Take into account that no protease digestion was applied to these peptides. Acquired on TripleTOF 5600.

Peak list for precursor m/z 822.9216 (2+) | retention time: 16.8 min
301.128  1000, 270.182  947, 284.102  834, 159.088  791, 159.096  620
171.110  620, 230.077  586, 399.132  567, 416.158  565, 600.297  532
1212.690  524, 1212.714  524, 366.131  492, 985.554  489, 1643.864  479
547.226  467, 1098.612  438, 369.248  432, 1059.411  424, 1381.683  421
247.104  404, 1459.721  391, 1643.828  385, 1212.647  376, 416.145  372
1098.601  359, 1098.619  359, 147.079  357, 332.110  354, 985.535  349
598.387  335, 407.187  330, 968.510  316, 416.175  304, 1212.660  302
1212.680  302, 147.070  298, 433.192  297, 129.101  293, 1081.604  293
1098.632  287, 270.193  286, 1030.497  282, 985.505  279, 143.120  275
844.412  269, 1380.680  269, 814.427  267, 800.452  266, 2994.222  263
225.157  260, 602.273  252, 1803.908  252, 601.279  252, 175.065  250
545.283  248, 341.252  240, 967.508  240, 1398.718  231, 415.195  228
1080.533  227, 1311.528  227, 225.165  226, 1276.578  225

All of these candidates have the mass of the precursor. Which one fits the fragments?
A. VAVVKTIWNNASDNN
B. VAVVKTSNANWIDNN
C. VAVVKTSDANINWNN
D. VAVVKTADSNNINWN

VAVVKTSDANINWNN, listed as C. Matched b and y fragment ions: 7 for A, 7 for B, 12 for C and 7 for D.

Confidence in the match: confident
Peak identities: 143.120 is a2 | 171.110 is b2 | 230.077 is y2-NH3 | 247.104 is y2 | 270.182 is b3 | 341.252 is a4 | 369.248 is b4 | 416.158 is y3-NH3 | 547.226 is y4 | 598.387 is b6 | 800.452 is b8 | 967.508 is b10-H2O | 968.510 is b10-NH3 | 985.535 is b10 | 1081.604 is b11-NH3 | 1098.612 is b11 | 1212.660 is b12 | 1276.578 is y11 | 1398.718 is b13